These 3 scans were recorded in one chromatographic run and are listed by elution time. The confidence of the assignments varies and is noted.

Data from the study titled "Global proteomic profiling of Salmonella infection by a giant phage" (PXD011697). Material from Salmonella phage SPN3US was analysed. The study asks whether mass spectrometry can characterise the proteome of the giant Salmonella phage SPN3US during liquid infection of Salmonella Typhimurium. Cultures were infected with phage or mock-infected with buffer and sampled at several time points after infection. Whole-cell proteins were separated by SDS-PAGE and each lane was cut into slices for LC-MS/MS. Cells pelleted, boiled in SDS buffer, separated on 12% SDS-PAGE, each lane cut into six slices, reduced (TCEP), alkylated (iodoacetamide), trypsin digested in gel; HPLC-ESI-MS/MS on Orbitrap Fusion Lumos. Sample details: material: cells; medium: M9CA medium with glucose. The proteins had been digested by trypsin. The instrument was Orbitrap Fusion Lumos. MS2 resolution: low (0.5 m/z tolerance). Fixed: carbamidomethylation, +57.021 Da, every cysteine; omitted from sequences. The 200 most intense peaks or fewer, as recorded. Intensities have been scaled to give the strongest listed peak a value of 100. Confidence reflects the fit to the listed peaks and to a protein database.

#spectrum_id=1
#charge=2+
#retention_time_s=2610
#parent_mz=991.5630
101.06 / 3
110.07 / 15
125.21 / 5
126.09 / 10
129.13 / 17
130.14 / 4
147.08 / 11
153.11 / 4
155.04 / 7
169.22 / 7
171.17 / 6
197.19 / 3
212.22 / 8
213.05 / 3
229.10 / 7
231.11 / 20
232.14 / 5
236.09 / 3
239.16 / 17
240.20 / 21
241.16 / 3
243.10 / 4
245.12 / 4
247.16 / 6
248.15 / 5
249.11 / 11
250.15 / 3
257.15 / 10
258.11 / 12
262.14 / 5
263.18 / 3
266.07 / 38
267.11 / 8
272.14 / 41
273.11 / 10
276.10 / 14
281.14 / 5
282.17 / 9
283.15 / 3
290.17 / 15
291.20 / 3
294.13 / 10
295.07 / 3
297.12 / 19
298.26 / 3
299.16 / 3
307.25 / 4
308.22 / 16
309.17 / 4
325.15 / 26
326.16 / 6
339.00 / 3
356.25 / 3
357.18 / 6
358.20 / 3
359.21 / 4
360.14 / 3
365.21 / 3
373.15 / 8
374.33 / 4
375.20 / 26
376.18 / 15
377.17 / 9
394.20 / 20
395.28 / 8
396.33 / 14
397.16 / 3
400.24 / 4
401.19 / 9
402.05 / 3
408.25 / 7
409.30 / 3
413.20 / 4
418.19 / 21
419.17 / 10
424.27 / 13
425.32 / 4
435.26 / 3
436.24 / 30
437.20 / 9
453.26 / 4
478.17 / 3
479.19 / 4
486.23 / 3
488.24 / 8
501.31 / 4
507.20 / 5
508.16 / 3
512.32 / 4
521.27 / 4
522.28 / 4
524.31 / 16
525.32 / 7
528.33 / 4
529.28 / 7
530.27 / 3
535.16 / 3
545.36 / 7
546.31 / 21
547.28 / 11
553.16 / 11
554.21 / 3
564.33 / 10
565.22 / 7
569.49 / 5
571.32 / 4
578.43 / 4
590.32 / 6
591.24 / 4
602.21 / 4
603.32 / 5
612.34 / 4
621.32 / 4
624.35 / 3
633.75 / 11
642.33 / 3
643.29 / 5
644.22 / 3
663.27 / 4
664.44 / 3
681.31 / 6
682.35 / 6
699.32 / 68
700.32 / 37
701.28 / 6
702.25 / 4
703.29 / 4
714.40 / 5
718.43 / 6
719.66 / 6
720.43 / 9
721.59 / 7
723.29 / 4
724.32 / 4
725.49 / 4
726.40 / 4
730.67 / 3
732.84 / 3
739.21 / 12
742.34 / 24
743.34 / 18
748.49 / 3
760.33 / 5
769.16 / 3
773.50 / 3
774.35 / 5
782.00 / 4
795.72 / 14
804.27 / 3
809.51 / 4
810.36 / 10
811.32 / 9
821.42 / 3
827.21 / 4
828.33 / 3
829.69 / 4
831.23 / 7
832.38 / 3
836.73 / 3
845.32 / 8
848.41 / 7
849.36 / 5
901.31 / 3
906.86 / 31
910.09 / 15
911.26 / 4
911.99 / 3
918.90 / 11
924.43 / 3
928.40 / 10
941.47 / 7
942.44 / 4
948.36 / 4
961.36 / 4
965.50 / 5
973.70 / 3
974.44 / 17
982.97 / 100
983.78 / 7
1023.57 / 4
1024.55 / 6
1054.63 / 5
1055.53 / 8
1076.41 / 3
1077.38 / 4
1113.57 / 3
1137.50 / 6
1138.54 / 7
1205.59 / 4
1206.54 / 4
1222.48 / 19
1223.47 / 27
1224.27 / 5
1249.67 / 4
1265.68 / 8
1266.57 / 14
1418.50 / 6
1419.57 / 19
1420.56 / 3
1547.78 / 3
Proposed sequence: [+42.0106]-KHQKPVPALNQPGGIVEK
Est. probability: 0.90
PTMs: acetylation on the N-terminus; Calculated monoisotopic mass: 1981.1109 Da; Error: +0.3 ppm; Share of listed intensity explained: 36%; Backbone bonds with an ion: 14 of 17; Residues whose order the peaks leave open: P5-V6, P7-A8, N10-Q11
Fragment assignments: 110.07 -> H immonium, 129.13 -> y1-H2O, 147.08 -> y1, 171.17 -> b1, 258.11 -> y2-H2O, 276.10 -> y2, 290.17 -> b2-H2O, 308.22 -> b2, 375.20 -> y3, 408.25 -> a3, 418.19 -> b3-H2O, 436.24 -> b3, 437.20 -> b3 13C, 488.24 -> y4, 545.36 -> y5, 546.31 -> b4-H2O, 564.33 -> b4, 602.21 -> y6, 643.29 -> b5-H2O, 699.32 -> y7, 700.32 -> y7 13C, 742.34 -> b6-H2O, 760.33 -> b6, 810.36 -> y8-NH3, 906.86 -> y17++, 928.40 -> b8, 941.47 -> y9, 942.44 -> y9 13C, 982.97 -> p-H2O++, 1023.57 -> b9-H2O, 1024.55 -> b9-NH3, 1054.63 -> y10, 1222.48 -> y12, 1265.68 -> b11-H2O, 1266.57 -> b11-NH3

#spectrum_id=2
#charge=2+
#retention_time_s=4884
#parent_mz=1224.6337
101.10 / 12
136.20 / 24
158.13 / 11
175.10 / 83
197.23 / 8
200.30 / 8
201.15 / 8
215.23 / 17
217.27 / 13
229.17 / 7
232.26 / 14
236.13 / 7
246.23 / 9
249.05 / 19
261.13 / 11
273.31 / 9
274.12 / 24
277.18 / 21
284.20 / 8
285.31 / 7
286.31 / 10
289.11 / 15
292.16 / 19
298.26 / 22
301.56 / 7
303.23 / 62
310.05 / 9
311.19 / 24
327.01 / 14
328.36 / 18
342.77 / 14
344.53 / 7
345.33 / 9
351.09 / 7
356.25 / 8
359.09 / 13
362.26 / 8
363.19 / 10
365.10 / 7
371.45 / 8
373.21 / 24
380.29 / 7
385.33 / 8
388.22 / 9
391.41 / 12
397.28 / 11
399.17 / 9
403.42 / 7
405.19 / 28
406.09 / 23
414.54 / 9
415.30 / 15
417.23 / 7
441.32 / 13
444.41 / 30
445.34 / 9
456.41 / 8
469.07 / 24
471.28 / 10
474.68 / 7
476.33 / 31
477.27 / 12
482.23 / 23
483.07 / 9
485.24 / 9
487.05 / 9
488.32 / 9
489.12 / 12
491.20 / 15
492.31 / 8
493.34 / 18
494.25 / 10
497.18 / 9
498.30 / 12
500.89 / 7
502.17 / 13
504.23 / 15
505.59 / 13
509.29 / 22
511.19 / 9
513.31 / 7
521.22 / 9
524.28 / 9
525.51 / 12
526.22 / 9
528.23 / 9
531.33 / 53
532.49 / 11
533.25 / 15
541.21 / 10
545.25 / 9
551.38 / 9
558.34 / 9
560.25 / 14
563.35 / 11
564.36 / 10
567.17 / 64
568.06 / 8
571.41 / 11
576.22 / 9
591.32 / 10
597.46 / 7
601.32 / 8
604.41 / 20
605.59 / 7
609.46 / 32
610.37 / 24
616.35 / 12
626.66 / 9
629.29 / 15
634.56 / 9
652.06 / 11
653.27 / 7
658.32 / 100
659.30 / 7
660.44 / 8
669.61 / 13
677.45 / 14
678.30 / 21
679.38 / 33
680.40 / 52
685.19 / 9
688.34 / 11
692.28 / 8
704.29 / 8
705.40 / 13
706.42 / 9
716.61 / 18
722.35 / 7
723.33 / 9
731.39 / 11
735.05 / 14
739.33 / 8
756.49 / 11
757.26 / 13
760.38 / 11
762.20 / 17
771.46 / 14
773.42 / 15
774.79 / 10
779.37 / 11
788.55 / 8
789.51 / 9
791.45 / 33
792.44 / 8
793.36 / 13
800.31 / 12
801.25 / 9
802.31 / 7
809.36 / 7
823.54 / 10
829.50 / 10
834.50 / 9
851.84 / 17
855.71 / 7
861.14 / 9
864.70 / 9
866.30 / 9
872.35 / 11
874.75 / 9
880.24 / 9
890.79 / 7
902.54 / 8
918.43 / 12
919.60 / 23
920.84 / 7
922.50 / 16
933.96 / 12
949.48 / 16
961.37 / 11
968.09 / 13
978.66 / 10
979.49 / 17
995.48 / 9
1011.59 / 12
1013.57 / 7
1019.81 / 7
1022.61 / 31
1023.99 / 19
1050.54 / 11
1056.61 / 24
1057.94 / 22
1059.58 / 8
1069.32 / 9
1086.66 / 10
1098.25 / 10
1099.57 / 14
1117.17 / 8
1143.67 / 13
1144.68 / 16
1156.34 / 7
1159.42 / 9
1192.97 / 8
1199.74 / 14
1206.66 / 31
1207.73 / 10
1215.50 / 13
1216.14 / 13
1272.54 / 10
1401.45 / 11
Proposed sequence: LYQAQTLTQQ[+0.9840]ESHQLFSAVVR
Est. probability: 0.65
Other contenders: LYQAQTLTQ[+0.9840]QESHQLFSAVVR, 0.20; LYQAQTLTQQESHQLFSAVVR as its M+1 isotope, 0.10
Fragment assignments, taking the likeliest candidate: 158.13 -> y1-NH3, 175.10 -> y1, 274.12 -> y2, 277.18 -> b2, 356.25 -> y3-NH3, 373.21 -> y3, 388.22 -> b3-NH3, 405.19 -> b3, 444.41 -> y4, 445.34 -> y4 13C, 476.33 -> b4, 477.27 -> b4 13C, 513.31 -> y5-H2O, 531.33 -> y5, 532.49 -> y5 13C, 604.41 -> b5, 605.59 -> b5 13C, 660.44 -> y6-H2O, 678.30 -> y6, 688.34 -> b6-NH3, 705.40 -> b6, 773.42 -> y7-H2O, 791.45 -> y7, 792.44 -> y7 13C, 902.54 -> y8-NH3 or b8-NH3, 919.60 -> y8 or b8, 1013.57 -> y18-H2O++, 1022.61 -> y18++, 1056.61 -> y9, 1143.67 -> y10

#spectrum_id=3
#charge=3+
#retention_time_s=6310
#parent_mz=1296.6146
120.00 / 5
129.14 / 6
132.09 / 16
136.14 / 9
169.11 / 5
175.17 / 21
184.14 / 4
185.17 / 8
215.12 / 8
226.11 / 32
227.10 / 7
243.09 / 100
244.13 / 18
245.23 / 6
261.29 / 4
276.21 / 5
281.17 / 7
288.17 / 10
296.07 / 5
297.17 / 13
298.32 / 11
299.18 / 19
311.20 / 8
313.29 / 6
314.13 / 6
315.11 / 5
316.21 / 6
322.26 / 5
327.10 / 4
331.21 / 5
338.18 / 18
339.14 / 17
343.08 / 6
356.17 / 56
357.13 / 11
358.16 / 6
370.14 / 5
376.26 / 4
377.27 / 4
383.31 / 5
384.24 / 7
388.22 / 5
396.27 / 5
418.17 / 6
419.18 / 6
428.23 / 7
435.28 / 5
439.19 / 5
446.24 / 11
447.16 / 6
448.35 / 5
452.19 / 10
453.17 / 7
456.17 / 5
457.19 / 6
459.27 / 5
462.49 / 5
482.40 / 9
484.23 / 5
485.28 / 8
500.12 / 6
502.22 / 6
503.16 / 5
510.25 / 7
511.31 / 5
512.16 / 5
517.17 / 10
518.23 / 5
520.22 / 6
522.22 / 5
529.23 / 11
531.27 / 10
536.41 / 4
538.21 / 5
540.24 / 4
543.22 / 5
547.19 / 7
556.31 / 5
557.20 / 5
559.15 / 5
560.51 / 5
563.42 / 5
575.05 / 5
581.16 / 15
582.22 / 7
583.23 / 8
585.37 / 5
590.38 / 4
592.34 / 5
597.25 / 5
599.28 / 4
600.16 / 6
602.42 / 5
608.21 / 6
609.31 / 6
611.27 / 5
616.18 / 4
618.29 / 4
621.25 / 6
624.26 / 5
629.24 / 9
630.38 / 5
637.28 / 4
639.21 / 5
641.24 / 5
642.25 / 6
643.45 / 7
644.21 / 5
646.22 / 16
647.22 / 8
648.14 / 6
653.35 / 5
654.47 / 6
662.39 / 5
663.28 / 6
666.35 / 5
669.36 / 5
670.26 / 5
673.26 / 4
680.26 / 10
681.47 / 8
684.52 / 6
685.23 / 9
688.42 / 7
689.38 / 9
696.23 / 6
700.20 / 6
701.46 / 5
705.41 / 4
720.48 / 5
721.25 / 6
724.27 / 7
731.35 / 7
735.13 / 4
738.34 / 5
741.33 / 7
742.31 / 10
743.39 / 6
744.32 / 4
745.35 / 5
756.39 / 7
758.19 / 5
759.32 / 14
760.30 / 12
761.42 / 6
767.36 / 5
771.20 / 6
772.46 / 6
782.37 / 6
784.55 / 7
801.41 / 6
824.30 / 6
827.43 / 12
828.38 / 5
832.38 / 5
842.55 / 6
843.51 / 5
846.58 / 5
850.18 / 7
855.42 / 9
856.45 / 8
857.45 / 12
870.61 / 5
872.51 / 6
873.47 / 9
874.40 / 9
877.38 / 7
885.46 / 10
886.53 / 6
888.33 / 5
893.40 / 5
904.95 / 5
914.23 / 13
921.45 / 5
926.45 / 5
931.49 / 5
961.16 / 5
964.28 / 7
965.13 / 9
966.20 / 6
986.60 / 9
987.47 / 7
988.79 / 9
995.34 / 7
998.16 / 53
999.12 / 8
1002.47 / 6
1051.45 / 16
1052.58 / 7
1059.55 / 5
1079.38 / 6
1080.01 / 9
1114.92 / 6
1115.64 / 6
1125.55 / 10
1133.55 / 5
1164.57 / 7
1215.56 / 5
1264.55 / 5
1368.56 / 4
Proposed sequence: NQLPSN[+0.9840]FAELNNTGSAAYPAGASTAAGFLSHFVENYR
Est. probability: 0.65
Other contenders: NQLPSNFAELN[+0.9840]NTGSAAYPAGASTAAGFLSHFVENYR, 0.10; NQLPSNFAELNN[+0.9840]TGSAAYPAGASTAAGFLSHFVENYR, 0.10
Fragment assignments, taking the likeliest candidate: 136.14 -> Y immonium, 175.17 -> y1, 215.12 -> a2, 226.11 -> b2-NH3, 243.09 -> b2, 338.18 -> y2, 356.17 -> b3, 357.13 -> b3 13C, 452.19 -> y3, 540.24 -> b5, 581.16 -> y4, 582.22 -> y4 13C, 680.26 -> y5, 827.43 -> y6, 828.38 -> y6 13C, 855.42 -> b8-H2O, 873.47 -> b8, 885.46 -> y16++, 914.23 -> y17++, 998.16 -> y19++, 1002.47 -> b9, 1051.45 -> y8, 1052.58 -> y8 13C, 1080.01 -> y20++, 1164.57 -> y9, 1368.56 -> y11